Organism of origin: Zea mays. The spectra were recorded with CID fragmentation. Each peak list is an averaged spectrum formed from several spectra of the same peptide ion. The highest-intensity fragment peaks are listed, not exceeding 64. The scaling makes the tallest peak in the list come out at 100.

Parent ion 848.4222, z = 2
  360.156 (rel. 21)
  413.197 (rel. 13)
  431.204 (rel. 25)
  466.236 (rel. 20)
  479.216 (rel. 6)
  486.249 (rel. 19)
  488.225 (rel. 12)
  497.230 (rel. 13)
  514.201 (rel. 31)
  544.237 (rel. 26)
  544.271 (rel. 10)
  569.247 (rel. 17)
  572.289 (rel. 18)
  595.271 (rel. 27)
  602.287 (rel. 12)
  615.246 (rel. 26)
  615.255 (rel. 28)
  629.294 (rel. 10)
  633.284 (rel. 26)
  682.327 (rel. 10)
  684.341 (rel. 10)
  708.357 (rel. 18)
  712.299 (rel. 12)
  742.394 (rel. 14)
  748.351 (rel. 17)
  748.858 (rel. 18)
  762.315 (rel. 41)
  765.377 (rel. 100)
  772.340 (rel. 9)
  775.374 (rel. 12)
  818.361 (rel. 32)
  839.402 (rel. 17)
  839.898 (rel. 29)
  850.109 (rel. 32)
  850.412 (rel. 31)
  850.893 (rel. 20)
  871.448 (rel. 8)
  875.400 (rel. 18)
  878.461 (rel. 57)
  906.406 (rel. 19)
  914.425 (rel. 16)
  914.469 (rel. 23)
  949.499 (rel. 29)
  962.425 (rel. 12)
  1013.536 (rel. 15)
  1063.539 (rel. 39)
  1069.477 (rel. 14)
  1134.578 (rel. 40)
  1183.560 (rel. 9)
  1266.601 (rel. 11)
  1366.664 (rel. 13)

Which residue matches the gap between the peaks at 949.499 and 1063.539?
Peak-to-peak difference 114.040; matches asparagine (N), residue mass 114.043.

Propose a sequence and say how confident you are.
SIETMANALGLEGFSR
Reliability: confident

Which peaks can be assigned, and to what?
y7 765.38
y8 878.46
y11 1134.58
y10 1063.54
b8 818.36
y9 949.50
precursor-NH3 2+ 839.90
y5 595.27
b6 633.28
b5-H2O 544.24
b4 431.20
y4 466.24
y6 708.36
y14 2+ M+1 748.86
y14 2+ 748.35
precursor-H2O 2+ 839.40
b9-NH3 914.43
b4-H2O 413.20
y13 1366.66

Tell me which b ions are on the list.
b4, b6 and b8.

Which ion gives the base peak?
m/z 765.377 represents y7, namely the last 7 residues (GLEGFSR), charge 1+.

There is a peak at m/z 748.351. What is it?
Peak m/z 748.351 -> y14 2+: the last 14 residues (ETMANALGLEGFSR), charge 2+.

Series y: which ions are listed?
y4, y5, y6, y7, y8, y9, y10, y11, y13 and y14.